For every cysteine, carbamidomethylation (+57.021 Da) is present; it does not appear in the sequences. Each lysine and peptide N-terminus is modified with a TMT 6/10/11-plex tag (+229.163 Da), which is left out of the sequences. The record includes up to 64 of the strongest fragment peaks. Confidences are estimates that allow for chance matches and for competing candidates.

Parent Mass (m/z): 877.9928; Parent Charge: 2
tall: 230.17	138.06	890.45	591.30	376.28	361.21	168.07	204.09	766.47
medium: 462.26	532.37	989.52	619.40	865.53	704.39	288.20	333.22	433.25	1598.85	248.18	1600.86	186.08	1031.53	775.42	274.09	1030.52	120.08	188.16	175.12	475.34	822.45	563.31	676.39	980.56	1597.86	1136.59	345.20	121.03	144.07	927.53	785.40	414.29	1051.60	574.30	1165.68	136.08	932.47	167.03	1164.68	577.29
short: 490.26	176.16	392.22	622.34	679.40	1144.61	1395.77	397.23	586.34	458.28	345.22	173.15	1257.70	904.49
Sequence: MTELADVFSGVK, 99%
Matched intensity: 56%
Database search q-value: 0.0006
Precursor neutral mass: 1753.971 Da
Annotated peaks:
- immonium F, 120.08
- whole tag, 230.17
- a1, 333.22
- b1, 361.21
- y1, 376.28
- b2, 462.26
- y2, 475.34
- y3, 532.37
- a3, 563.31
- b3, 591.30
- y4, 619.40
- a4, 676.39
- b4, 704.39
- y5, 766.47
- b5, 775.42
- y6, 865.53
- b6, 890.45
- y7, 980.56
- b7, 989.52
- y8, 1051.60
- b8, 1136.59
- y9, 1164.68
- y9+i, 1165.68

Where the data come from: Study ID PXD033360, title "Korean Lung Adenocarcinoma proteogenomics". Species of origin: Homo sapiens. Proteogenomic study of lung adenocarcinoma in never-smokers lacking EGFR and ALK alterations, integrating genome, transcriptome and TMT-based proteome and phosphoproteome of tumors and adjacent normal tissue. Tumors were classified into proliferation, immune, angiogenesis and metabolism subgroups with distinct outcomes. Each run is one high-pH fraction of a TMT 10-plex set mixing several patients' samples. Peptides were generated by digestion with trypsin. The mass spectrometer used was Q Exactive, with HCD as the fragmentation method.